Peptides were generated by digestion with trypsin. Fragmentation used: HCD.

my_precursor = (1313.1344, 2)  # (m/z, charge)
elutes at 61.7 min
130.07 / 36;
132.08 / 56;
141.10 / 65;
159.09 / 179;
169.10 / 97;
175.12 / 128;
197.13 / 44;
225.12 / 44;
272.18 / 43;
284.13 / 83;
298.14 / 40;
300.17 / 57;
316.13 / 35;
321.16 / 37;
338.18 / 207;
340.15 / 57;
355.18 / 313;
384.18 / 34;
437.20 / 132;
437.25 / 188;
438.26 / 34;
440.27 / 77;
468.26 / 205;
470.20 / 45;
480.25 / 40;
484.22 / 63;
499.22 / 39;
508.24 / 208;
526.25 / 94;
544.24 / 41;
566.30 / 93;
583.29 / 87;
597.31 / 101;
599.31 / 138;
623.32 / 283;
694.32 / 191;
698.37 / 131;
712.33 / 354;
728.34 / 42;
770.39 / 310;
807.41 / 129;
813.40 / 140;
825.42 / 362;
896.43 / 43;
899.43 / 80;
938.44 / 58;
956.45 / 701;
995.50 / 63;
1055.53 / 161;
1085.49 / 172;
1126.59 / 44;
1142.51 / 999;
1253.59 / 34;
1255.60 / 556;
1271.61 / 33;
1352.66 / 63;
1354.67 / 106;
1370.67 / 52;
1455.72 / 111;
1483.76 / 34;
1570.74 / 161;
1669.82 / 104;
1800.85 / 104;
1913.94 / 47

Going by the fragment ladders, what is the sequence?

Converting the precursor at m/z 1313.1344 (2+) to neutral mass gives 2624.254 Da.

y-ion ladder, read starting at the C-terminus, from H2O plus a proton (19.018):
y1 175.12: +156.10 = R
y2 338.18: +163.06 = Y
y3 437.25: +99.07 = V
y4 566.30: +129.05 = E
y5 623.32: +57.02 = G
y6 770.39: +147.07 = F
y7 899.43: +129.04 = E
y 1085.49: +186.06 = a gap, perhaps W, or A + D, or E + G
y 1142.51: +57.02 = G
y 1255.60: +113.09 = L/I
y 1354.67: +99.07 = V
y 1455.72: +101.05 = T
y 1570.74: +115.02 = D
y 1800.85: +230.11 = a gap, perhaps E + T, or M + V
y 1913.94: +113.09 = L/I
The gap from the last y ion to the whole peptide (MH+) is 711.32, which corresponds to a stretch that the mass alone does not identify

Here is the b series, read from the N-terminus and starting from a proton (1.007):
b 526.25: +525.24 = a stretch that the mass alone does not identify
b 712.33: +186.08 = W
b 825.42: +113.09 = L/I
b 956.45: +131.03 = M
b 1055.53: +99.08 = V
b 1271.61: +216.08 = a gap, perhaps D + T, or E + S
b 1370.67: +99.06 = V
b 1483.76: +113.09 = L/I
b 1669.82: +186.06 = a gap, perhaps W, or A + D, or E + G

Across the two ladders, b 1669.82 to the complement of y 1085.49: 129.04 = E
Across the two ladders, b 1669.82 to the complement of y 899.43: 57.02 = G

From these steps alone: <525.24>WLMVDTVLGEGEFGEVYR. Mass does not tell L from I, so L stands for either.

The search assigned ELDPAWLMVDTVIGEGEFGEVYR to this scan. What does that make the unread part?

525.24 = ELDPA (calculated 525.243)
The peptide's calculated mass is 2624.247 Da.

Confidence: firm, 99%
Fragment matches: 141.10 is internal PA-28, 159.09 is imm(W), 169.10 is internal PA, 175.12 is y1, 225.12 is b2-18, 272.18 is internal WL-28, 284.13 is internal DPA, 300.17 is internal WL, 321.16 is y2-17, 338.18 is y2, 340.15 is b3-18, 355.18 is internal PAW, 437.20 is b4-18, 437.25 is y3, 468.26 is internal PAWL, 470.20 is internal DPAW, 508.24 is b5-18, 526.25 is b5, 566.30 is y4, 623.32 is y5, 694.32 is b6-18, 698.37 is internal PAWLMV, 712.33 is b6, 770.39 is y6, 807.41 is b7-18, 825.42 is b7, 899.43 is y7, 938.44 is b8-18, 956.45 is b8, 1055.53 is b9, 1085.49 is y9, 1142.51 is y10, 1253.59 is b11-18, 1255.60 is y11, 1271.61 is b11, 1352.66 is b12-18, 1354.67 is y12, 1370.67 is b12, 1455.72 is y13, 1483.76 is b13, 1570.74 is y14, 1669.82 is b15, 1800.85 is y16, 1913.94 is y17